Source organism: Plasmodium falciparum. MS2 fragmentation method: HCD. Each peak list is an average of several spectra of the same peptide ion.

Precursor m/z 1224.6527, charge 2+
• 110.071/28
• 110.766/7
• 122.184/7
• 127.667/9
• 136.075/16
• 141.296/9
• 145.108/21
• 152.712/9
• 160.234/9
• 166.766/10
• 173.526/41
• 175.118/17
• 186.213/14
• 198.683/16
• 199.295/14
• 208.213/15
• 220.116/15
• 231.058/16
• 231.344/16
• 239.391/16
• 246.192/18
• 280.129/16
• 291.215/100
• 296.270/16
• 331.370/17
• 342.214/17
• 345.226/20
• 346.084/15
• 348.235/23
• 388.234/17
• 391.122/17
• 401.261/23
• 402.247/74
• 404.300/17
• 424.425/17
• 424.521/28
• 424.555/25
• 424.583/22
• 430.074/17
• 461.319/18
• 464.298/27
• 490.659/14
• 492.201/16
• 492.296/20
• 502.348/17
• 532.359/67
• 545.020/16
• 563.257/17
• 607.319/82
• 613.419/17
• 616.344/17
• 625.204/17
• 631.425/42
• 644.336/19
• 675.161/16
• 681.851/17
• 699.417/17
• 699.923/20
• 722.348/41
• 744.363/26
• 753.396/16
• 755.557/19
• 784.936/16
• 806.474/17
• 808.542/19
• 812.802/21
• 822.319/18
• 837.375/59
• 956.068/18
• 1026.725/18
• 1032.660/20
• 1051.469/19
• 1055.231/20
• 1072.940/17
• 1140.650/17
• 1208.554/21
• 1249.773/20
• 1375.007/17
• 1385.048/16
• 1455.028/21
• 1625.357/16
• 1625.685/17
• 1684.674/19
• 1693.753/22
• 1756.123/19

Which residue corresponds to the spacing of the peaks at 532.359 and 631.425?
Spacing 99.066 -> valine (V), residue mass 99.068.

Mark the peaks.
y1 291.22
y3 532.36
y4 631.43
y6 1032.66
y9^2 699.42
y11^2 806.47
b2 345.23
b3 492.30
b4 607.32
b5 722.35
b6 837.38
b8 1051.47
y2-H2O 401.26
y2-NH3 402.25
y4-H2O 613.42
a3 464.30
int DDD 346.08
int DK(itraq4)EV 616.34
imm(H) 110.07
intact tag 145.11
y9^2 13C 699.92

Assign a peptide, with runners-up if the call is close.
(itraq4)-SLFDDDVDIHDK(itraq4)EVLQK(itraq4) (confidence 99%)